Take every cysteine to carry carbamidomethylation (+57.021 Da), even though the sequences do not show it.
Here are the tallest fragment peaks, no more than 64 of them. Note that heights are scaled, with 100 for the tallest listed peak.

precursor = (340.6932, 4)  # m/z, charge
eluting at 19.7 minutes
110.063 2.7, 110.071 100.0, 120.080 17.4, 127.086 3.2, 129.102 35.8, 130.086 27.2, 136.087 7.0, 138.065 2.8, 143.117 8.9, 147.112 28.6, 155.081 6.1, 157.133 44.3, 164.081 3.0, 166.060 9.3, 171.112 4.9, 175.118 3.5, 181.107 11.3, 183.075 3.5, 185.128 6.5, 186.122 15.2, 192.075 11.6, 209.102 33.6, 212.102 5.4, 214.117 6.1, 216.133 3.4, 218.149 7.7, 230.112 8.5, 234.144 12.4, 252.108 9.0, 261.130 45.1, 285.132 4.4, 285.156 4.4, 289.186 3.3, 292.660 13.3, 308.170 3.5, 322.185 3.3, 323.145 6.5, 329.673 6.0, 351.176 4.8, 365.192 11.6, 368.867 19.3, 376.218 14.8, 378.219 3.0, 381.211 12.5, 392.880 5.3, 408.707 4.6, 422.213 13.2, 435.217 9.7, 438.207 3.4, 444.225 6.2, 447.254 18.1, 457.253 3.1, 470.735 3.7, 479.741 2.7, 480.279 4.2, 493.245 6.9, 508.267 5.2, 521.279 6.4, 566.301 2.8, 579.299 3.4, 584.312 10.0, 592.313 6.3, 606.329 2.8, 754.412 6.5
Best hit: ALAHNVAVHASAAK
ID confidence: very high, 99%
PTMs: none; Mass error: +1.3 ppm; From protein: Catalase (DASC09_027350, A0AAV5QK99); Residues the ladder does not order: A1-L2, H4-V6, A7-V8
Ion assignments: 110.071 -> immonium H | 129.102 -> y1-H2O | 130.086 -> y1-NH3 | 143.117 -> int VA-CO | 147.112 -> y1 | 157.133 -> a2 | 171.112 -> int VA | 181.107 -> int AH-CO | 185.128 -> b2 | 186.122 -> int NV-CO | 209.102 -> int AH | 212.102 -> int ASA-H2O | 214.117 -> int NV | 218.149 -> y2 | 230.112 -> int ASA | 252.108 -> int HN | 285.156 -> int NVA | 289.186 -> y3 | 292.660 -> y6++ | 308.170 -> int AVH | 322.185 -> int LAH | 323.145 -> int AHN | 351.176 -> int HNV | 368.867 -> y11+++ | 376.218 -> y4 | 422.213 -> int AHNV | 447.254 -> y5 | 457.253 -> b9++ | 566.301 -> y6-H2O | 584.312 -> y6 | 606.329 -> b6 | 754.412 -> y8

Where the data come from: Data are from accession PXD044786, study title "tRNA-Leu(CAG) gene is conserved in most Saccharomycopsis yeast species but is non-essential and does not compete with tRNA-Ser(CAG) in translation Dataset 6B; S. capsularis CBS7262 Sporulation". The sample originates from Saccharomycopsis capsularis. Enzyme: trypsin. Peptides were fragmented with HCD and the spectra were recorded on Q Exactive.